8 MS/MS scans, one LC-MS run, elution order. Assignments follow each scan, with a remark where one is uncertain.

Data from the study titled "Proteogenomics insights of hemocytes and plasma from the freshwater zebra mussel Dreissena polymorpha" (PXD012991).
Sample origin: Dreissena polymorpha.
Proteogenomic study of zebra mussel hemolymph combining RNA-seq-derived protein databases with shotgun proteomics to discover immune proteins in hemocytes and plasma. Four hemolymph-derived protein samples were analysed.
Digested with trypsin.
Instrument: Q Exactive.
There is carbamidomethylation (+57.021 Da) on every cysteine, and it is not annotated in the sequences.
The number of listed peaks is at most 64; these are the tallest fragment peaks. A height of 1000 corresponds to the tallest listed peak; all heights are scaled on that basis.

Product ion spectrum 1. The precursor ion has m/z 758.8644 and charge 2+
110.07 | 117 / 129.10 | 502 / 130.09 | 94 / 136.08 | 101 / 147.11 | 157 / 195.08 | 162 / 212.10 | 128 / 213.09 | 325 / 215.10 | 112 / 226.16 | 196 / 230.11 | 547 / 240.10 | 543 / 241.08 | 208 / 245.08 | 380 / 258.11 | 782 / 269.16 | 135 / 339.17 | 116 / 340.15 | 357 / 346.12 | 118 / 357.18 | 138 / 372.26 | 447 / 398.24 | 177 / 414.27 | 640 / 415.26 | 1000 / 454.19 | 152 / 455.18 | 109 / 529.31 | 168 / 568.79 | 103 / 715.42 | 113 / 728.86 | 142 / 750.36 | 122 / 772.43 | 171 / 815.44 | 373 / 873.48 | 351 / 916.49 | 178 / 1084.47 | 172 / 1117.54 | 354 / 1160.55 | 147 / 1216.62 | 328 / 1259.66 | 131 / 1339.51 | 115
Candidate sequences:
- QEVDETGTQNPK[Carbamyl]K, high
Peak labels:
y1-H2O	129.10
y1-NH3	130.09
y1	147.11
internal NP	212.10
internal VD	215.10
a2	230.11
b2-H2O	240.10
b2-NH3	241.08
internal DE	245.08
b2	258.11
internal PK[Carbamyl]	269.16
b3-H2O	339.17
b3-NH3	340.15
internal DET	346.12
b3	357.18
y3-NH3	398.24
y3	415.26
b4-H2O	454.19
b4-NH3	455.18
y4	529.31
precursor-NH3++	750.36
y7	815.44
y8	916.49
b10-H2O	1084.47
y10	1160.55

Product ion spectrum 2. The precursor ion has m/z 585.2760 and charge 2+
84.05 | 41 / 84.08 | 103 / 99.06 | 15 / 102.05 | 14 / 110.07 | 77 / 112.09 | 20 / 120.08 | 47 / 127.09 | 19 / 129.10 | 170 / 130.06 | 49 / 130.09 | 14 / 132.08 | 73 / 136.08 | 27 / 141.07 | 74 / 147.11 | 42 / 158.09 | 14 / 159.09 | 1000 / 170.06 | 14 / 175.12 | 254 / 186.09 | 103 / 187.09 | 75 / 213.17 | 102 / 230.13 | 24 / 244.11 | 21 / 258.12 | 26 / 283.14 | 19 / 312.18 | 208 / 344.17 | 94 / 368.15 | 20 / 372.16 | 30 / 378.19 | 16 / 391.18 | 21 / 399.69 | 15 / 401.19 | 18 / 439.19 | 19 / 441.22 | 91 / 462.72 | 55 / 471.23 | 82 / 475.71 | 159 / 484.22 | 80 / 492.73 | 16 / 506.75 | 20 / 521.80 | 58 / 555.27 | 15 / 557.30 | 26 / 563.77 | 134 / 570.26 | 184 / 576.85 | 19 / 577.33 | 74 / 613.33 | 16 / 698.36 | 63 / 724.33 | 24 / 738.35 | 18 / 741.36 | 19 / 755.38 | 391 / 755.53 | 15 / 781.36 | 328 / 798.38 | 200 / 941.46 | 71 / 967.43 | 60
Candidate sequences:
- GGAWGK[Carbamyl]EEHR, moderate
- [Carbamyl]-GGAWGKEEHR, very low
Too few site-determining ions to place the modification firmly.
Peak labels for the leading candidate:
imm E-H2O	84.05
imm E	102.05
imm H	110.07
imm R-NH3	112.09
a3	158.09
imm W	159.09
y1	175.12
b3	186.09
internal AW-CO	230.13
internal WG	244.11
internal AW	258.12
y2	312.18
a4	344.17
b4	372.16
y6-NH3++	391.18
y6++	399.69
y3	441.22
y7-NH3++	484.22
y7++	492.73
y4	570.26
y5-NH3	724.33
y5	741.36
y6-NH3	781.36
y6	798.38
y7-NH3	967.43

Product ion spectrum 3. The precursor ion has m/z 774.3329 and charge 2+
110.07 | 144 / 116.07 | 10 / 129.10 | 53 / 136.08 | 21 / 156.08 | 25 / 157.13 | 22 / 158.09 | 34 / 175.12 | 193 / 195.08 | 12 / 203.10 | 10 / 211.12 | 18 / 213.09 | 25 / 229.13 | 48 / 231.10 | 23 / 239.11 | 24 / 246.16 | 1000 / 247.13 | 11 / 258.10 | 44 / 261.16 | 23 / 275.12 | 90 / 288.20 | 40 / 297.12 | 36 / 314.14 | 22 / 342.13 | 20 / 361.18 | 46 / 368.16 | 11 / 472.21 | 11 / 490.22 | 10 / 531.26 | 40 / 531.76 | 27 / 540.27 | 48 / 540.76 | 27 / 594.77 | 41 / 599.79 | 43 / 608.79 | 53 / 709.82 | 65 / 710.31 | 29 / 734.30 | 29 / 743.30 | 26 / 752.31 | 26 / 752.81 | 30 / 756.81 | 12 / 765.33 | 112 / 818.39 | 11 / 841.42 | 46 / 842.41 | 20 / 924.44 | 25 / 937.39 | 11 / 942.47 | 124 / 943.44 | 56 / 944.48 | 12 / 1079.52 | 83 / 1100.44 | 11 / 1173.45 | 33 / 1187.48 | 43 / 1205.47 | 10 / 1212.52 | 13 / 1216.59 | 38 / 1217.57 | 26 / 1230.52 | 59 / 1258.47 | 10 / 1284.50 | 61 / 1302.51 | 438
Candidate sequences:
- ETEAYNSQIEDAR, carrying a sodium ion in place of a proton (+21.982 Da) at an undetermined site, high
Peak labels:
imm Y	136.08
y1-NH3	158.09
y1	175.12
a2	203.10
b2-H2O	213.09
y2-NH3	229.13
b2	231.10
y2	246.16
y3	361.18
y4-H2O	472.21
y4	490.22
y12++	709.82
precursor-H2O++	765.33
y7	818.39
b10	1187.48
b11-H2O	1284.50
b11	1302.51

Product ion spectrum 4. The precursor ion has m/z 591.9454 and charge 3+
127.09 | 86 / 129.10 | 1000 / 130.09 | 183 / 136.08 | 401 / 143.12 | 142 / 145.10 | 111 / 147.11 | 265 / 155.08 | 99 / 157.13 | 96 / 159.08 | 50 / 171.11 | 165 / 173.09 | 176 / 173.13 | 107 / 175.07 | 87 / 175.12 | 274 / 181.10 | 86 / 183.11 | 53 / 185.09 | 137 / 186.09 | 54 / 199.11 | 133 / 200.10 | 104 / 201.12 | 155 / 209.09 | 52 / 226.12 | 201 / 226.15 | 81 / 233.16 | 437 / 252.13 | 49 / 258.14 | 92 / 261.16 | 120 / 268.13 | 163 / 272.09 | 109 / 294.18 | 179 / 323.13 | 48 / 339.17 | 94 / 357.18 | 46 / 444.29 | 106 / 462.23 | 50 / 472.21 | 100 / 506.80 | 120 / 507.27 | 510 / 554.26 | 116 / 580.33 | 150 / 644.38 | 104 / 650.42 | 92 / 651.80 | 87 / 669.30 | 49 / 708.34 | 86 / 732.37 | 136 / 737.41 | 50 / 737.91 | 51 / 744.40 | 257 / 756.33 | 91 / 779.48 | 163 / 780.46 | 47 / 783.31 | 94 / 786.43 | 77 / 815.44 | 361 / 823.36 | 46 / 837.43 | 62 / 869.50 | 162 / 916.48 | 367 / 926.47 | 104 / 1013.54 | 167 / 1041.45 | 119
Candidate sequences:
- FINKNDPSTSDMEFK isolated at M+1, very high
Peak labels:
y1-H2O	129.10
y1-NH3	130.09
y1	147.11
a2	233.16
b2	261.16
y2	294.18
y4	554.26
b6	732.37
y6	756.33
y9	1041.45

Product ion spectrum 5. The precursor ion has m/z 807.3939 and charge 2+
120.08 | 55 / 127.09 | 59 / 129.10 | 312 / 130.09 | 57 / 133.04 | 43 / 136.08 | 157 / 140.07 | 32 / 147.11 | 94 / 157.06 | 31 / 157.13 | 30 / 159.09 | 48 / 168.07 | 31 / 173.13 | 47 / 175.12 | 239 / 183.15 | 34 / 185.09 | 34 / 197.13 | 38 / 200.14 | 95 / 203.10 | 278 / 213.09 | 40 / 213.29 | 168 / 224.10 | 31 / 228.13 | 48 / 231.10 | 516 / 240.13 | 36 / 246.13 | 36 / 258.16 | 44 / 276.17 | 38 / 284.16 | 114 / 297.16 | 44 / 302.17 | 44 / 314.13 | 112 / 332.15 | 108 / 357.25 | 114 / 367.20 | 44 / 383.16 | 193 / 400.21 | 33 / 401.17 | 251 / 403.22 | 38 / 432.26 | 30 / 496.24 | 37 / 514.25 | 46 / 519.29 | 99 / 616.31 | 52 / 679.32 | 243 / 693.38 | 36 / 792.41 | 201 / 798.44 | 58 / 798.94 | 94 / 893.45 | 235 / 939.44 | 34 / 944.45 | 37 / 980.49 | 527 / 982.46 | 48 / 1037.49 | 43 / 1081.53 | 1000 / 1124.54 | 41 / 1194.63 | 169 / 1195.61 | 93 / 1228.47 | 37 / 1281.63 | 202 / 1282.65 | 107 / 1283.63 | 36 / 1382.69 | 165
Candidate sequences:
- TETSITSTLCSGVTR isolated at M+1, very high
Peak labels:
imm C(cam)	133.04
y1	175.12
a2	203.10
b2-H2O	213.09
b2	231.10
y2-H2O	258.16
y2	276.17
internal TSI-H2O	284.16
internal TSI	302.17
b3-H2O	314.13
b3	332.15
b4-H2O	401.17
internal TSIT	403.22
y4	432.26
b5-H2O	514.25
y5	519.29
y6	679.32
y7	792.41
y8	893.45
y9	980.49
y10	1081.53
y11	1194.63
y13	1382.69

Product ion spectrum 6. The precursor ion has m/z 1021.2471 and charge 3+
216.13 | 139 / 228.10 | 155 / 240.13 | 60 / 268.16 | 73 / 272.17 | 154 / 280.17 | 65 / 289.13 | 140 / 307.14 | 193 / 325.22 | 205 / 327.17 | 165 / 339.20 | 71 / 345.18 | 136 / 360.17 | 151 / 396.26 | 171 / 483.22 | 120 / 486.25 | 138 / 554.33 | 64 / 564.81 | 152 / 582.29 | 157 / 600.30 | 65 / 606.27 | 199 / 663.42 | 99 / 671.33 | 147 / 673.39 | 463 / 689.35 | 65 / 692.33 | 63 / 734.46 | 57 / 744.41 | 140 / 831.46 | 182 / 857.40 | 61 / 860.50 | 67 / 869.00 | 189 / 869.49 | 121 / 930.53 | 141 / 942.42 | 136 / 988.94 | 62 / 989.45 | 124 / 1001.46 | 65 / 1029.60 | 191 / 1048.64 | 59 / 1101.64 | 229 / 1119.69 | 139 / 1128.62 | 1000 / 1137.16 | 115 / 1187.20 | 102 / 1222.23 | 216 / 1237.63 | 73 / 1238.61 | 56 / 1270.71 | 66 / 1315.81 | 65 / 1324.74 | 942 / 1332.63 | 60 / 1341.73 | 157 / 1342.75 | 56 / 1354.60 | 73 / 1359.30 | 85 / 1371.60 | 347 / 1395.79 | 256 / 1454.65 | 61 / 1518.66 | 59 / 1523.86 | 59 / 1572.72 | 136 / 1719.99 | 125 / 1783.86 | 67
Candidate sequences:
- ASSVSSVAVSKPAVAPVKAPVPTVSAPTSVAAK isolated at M+1, high
Peak labels:
internal SK	216.13
b3-H2O	228.10
internal PAV	268.16
internal PVK	325.22
b4-H2O	327.17
internal PAVA	339.20
b4	345.18
internal KPAV	396.26
y12++	564.81
b7-H2O	600.30
b8-H2O	671.33
y7	673.39
b8	689.35
y8	744.41
y9	831.46
y18++	860.50
b19++	869.00
y10	930.53
y22++	1029.60
y12	1128.62
y24++	1137.16
y26++	1222.23
b14	1270.71
y14	1324.74
b15	1341.73
y15	1395.79
y16	1523.86
y18	1719.99

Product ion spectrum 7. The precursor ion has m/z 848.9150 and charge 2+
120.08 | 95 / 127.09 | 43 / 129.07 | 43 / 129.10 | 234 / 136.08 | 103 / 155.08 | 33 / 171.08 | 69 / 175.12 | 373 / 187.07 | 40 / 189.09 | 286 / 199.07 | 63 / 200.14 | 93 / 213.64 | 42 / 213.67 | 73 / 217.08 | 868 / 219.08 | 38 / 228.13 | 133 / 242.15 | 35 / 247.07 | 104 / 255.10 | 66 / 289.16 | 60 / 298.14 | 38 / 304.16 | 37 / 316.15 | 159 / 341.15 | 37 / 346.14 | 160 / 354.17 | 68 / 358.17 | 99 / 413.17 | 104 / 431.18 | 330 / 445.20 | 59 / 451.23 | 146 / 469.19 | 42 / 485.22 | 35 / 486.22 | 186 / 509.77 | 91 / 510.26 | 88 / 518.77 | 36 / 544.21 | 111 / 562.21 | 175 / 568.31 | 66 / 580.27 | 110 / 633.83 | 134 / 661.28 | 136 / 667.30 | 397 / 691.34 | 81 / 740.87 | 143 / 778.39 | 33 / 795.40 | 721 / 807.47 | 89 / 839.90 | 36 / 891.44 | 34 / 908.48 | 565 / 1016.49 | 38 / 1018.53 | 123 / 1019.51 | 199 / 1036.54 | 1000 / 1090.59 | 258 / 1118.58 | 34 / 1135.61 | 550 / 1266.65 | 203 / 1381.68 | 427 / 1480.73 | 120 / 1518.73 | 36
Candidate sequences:
- SEVDMVQIKSEFER, moderate
Peak labels:
imm F	120.08
y1	175.12
a2	189.09
b2-H2O	199.07
internal VQ-CO	200.14
b2	217.08
internal DM-CO	219.08
internal VQ	228.13
internal QI	242.15
internal DM	247.07
b3-H2O	298.14
y2	304.16
b3	316.15
internal VDM	346.14
b4-H2O	413.17
b4	431.18
y3	451.23
y8-H2O++	509.77
y8-NH3++	510.26
y8++	518.77
b5-H2O	544.21
b5	562.21
y9++	568.31
y4	580.27
y10++	633.83
b6	661.28
y5	667.30
y11++	691.34
y12++	740.87
y6	795.40
precursor-H2O++	839.90
y7	908.48
y8-H2O	1018.53
y8-NH3	1019.51
y8	1036.54
y9-NH3	1118.58
y9	1135.61
y10	1266.65
y11	1381.68
y12	1480.73

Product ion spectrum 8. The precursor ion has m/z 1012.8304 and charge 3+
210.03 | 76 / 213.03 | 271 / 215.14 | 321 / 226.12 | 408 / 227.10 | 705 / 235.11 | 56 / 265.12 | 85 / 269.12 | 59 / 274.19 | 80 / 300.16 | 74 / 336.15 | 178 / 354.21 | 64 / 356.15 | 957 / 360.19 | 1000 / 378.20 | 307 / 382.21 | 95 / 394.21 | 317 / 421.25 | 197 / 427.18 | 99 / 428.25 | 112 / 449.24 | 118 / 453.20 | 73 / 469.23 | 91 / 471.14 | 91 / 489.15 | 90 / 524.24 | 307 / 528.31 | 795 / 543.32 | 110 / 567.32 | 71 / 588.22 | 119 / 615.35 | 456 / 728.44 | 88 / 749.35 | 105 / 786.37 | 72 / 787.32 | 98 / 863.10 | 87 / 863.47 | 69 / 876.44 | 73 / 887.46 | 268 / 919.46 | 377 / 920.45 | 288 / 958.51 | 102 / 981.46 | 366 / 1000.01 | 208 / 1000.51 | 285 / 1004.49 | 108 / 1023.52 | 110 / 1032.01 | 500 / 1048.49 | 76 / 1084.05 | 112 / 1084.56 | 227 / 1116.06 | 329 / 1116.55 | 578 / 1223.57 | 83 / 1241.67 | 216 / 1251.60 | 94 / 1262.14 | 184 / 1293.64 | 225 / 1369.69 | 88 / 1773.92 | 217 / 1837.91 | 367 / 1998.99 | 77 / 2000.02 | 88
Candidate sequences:
- LTYAPEEPAPQPSAETSKDFM[Oxidation]ISPGNIK isolated at M+2, high
Peak labels:
b2	215.14
internal PGN	269.12
internal PEE	356.15
b3-H2O	360.19
b3	378.20
internal PAPQ	394.21
a4	421.25
b4	449.24
internal PEEP	453.20
internal PEEPA	524.24
y5	528.31
y6	615.35
y7	728.44
b7-H2O	786.37
y17-CH4SO++	887.46
y17++	919.46
y19-CH4SO++	1000.01
y19-CH4SO++ 13C	1000.51
y19++	1032.01
y21-CH4SO++	1084.05
y21-CH4SO++ 13C	1084.56
y21++	1116.06
y21++ 13C	1116.55
y24++	1293.64
y17-CH4SO	1773.92
y17	1837.91